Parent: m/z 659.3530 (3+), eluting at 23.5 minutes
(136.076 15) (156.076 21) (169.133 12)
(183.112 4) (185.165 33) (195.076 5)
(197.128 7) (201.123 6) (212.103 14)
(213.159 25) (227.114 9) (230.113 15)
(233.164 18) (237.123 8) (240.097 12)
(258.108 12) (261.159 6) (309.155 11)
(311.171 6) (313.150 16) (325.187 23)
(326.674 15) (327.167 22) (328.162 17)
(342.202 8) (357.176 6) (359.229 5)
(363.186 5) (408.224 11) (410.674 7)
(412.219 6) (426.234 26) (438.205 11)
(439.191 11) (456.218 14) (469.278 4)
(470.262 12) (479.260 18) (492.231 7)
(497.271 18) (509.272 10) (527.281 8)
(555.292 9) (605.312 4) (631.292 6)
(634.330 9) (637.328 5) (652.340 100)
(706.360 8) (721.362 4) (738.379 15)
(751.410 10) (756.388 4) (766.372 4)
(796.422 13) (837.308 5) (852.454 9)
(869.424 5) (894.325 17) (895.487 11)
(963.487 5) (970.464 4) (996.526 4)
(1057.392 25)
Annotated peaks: y1 156.076; y2 227.114; y3 328.162; y4 456.218; y5 555.292; y6 652.340; y6(2+) 326.674; y7 751.410; y8 852.454; b2 213.159; b3 342.202; b4 470.262; b7 796.422; b8 895.487; b9 996.526; y4-18 438.205; y4-17 439.191; y6-18 634.330; y9-17 963.487; a2 185.165; internal VP-28 169.133; internal VT-18 183.112; internal VP 197.128; internal VT 201.123; internal TQ-18 212.103; internal TQ 230.113; internal EQ-18 240.097; internal EQ 258.108; internal QPT-18 309.155; internal PVQ 325.187; internal QPT 327.167; internal VEQ 357.176; internal PTQV 426.234; internal PVQTA 497.271; internal PTQVT 527.281
Ranked matches:
#1 IVEQPTQVTQTVPVQTAH [0.99]
PTMs: none | Elemental formula: C86H142N24O29 | Calculated monoisotopic mass: 1975.0375 Da | Error: -0.1 ppm | Matched intensity: 68% | Bonds covered: 14 of 17 | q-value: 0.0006 | Protein match: Fondue, isoform B (fon, Q9VIX7) | Position in protein: 265-282 | Species: Drosophila melanogaster | Termini: one end was not made by the enzyme

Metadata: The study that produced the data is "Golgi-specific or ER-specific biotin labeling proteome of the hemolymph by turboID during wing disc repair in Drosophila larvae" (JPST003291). Species: Drosophila melanogaster. Sample conditions: material: larval hemolymph; genotype: fat body Mgat2-V5-TurboID (Golgi-targeted); treatment: wing disc ablation. The digest was prepared with trypsin. Instrument: Q Exactive; fragmentation: HCD.